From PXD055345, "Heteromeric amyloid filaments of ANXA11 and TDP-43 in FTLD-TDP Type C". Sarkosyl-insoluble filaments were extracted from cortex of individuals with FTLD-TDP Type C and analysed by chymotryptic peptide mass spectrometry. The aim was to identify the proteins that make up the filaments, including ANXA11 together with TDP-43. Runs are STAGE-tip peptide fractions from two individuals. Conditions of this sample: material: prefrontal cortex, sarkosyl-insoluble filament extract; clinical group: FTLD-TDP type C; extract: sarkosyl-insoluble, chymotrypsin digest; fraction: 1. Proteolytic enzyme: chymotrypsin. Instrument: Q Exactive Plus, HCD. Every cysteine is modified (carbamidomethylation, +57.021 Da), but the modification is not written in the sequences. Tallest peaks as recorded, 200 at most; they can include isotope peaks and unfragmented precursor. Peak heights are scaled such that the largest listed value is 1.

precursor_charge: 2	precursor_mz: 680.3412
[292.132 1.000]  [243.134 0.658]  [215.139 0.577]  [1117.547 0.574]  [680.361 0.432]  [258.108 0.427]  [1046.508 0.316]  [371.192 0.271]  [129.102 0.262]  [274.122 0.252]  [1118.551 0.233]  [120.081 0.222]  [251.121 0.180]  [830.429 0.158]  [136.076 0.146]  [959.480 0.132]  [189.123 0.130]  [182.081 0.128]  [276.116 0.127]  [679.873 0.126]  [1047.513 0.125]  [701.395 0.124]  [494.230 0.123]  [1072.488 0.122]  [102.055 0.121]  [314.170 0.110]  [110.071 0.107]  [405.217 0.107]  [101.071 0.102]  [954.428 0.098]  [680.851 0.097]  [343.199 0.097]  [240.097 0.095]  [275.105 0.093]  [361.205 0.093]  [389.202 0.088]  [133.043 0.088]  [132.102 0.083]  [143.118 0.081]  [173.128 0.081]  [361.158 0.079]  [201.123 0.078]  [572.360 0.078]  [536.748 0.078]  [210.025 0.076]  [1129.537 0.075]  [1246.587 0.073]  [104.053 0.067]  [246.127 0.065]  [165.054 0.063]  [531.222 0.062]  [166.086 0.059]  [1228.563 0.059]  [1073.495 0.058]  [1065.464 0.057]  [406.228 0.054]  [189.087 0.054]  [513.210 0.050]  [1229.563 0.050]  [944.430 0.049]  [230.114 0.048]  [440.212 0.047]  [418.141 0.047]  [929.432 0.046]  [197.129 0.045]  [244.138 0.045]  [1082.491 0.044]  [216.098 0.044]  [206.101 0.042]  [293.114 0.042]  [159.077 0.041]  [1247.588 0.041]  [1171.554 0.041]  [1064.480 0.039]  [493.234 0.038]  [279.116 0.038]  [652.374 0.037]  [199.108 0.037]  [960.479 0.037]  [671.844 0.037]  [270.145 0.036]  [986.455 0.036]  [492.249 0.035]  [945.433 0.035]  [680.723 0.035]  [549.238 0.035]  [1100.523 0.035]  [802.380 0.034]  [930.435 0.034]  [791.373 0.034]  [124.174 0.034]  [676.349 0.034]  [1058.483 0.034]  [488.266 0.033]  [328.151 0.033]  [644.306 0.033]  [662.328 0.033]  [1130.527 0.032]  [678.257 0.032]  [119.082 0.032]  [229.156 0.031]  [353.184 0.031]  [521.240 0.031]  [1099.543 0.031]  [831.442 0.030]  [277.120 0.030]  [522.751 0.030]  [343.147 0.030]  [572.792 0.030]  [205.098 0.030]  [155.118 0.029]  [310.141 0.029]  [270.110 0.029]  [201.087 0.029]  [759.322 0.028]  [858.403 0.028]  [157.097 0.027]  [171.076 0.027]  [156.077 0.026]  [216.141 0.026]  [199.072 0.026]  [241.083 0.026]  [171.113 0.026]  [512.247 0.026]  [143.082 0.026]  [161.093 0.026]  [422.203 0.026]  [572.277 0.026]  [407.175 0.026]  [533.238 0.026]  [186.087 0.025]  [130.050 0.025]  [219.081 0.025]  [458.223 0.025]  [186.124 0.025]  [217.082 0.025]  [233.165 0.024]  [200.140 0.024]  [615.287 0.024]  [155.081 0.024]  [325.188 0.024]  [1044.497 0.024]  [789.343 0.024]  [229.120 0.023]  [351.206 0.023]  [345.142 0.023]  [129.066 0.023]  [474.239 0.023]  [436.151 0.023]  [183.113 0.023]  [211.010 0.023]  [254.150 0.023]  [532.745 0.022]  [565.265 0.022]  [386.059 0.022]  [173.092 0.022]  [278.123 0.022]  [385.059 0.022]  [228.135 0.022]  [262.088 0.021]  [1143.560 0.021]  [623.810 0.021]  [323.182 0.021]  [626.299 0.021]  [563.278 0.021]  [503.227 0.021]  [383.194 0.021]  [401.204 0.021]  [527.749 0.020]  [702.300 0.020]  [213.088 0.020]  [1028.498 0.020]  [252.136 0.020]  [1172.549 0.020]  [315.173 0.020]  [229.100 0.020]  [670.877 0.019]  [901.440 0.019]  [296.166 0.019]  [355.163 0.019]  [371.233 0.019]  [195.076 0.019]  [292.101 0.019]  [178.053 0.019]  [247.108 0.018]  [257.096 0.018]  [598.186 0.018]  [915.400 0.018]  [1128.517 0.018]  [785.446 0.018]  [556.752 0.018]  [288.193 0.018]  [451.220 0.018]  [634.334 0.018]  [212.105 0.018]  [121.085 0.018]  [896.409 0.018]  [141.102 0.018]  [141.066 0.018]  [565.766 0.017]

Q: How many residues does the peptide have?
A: The peptide has 12 residues.

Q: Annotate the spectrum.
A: y1 +L 132.102, y2 +G 189.123, y3 +V 288.193, y6 +ERQ 701.395, y7 +E 830.429, y8 +E 959.480, y9 +S 1046.508, y10 +A 1117.547, y11 +E 1246.587, b2 +LE 243.134, b3 +A 314.170, b4 +S 401.204, b8 944.430, b9 +Q 1072.488, b9^2 536.748, b10 +V 1171.554, y2-H2O 171.113, y9-H2O 1028.498, y10-H2O 1099.543, y10-NH3 1100.523, y11-NH3^2 615.287, b4-H2O 383.194, a2 215.139, a9 1044.497, a10 1143.560, Q immonium 101.071, E immonium 102.055, a2+i 216.141, b2+i 244.138, b3+i 315.173, b8+i 945.433, y8+i 960.479, y9+i 1047.513, b9+i 1073.495, y10+i 1118.551, b10+i 1172.549, y11+i 1247.588

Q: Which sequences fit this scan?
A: LEASEEERQVGL, high
Probably mixed in: MFQYDSTHGKF, charge 2, m/z 680.80; its peaks: y1 166.086, b2 279.116, b3 407.175, y8 954.428, y9 1082.491, y10 1229.563